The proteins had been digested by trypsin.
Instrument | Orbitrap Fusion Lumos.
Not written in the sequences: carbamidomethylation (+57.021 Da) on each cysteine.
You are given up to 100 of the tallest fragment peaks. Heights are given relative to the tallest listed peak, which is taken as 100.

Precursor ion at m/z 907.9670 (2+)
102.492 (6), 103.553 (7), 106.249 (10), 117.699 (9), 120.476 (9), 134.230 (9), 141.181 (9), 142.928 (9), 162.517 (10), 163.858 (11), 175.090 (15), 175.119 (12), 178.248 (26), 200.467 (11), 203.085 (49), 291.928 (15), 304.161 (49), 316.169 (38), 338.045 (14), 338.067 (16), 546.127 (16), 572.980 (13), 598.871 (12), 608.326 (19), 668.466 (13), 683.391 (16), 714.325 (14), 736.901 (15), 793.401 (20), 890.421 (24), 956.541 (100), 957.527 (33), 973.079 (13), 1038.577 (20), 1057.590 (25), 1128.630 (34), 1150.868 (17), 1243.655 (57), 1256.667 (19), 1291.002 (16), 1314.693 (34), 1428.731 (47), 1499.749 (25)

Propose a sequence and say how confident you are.
AMIANADATPLTLLN[Deamidated]ER
ID confidence: confident

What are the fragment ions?
a2 (175.090) | y1 (175.119) | b2 (203.085) | y2 (304.161) | b3 (316.169) | y8 (956.541) | y9 (1057.590) | y10 (1128.630) | y11 (1243.655) | y12 (1314.693) | y13 (1428.731)

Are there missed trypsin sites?
Zero.

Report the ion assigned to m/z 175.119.
What appears at m/z 175.119 is y1, namely the last residue (R), charge 1+.

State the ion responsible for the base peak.
Assignment for m/z 956.541: y8, i.e. the last 8 residues (PLTLLNER), charge 1+.